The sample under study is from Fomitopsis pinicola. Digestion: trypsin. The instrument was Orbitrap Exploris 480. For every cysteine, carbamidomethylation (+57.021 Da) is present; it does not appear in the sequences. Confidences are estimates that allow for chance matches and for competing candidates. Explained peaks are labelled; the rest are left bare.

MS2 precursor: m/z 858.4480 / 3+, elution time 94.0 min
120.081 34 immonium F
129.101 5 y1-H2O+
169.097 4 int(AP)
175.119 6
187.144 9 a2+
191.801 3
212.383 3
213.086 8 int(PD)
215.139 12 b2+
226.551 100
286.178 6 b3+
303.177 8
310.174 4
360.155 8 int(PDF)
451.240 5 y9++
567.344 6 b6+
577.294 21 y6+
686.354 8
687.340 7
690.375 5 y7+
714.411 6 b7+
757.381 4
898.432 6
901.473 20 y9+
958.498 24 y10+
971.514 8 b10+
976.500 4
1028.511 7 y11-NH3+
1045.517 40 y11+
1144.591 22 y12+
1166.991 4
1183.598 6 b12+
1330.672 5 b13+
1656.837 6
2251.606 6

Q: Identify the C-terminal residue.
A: Lysine [K].

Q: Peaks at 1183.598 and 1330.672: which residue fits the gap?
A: The spacing of 147.074 matches phenylalanine (F), whose residue mass is 147.068.

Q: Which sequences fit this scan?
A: TLAPALFGAEPDFVVSGPNIGTNTGK
ID confidence: very high

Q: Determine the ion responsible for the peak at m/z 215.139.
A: The m/z 215.139 peak is b2+, meaning the first 2 residues (TL), charge 1+.

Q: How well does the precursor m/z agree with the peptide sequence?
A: The error is +1.9 ppm, given a calculated m/z of 858.4464.

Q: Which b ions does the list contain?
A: b2, b3, b6, b7, b10, b12 and b13.

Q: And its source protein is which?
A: Survival protein SurE-like phosphatase/nucleotidase domain-containing protein (FOMPIDRAFT_1016764, S8FP20, Fomitopsis schrenkii), residues 115 to 140.